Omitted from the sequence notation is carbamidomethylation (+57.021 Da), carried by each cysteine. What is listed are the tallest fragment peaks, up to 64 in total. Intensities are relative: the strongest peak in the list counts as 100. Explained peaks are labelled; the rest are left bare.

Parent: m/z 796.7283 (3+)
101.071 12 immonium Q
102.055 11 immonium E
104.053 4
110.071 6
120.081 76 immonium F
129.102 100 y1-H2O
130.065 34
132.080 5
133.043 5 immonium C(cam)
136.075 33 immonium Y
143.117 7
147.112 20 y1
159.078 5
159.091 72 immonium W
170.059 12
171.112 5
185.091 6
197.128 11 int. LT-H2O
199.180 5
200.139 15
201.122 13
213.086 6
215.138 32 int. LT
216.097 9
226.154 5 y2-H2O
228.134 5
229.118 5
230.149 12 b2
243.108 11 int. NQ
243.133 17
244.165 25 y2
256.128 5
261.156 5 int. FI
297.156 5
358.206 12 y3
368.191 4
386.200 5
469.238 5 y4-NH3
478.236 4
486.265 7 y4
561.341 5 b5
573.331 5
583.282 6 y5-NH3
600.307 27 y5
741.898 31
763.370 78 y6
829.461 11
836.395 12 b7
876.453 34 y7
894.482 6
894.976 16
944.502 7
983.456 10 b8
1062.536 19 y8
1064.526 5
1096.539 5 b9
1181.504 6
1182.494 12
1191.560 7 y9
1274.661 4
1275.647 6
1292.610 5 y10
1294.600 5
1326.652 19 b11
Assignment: TKFIACDFLTEWLYNQNPK
How sure: 99%
Modifications: only the fixed ones; Molecular formula: C111H162N26O31S; Calculated monoisotopic mass: 2387.1620 Da; Error: +0.4 ppm; Backbone bonds with an ion: 14 of 18; Protein's organism: Homo sapiens; Neutral mass: 2387.163 Da

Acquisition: organism=Homo sapiens. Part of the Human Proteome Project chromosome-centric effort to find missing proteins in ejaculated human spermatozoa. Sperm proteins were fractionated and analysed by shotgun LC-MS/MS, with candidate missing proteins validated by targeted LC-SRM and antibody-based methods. Peptides were generated by digestion with trypsin. Note that fragmentation was by HCD.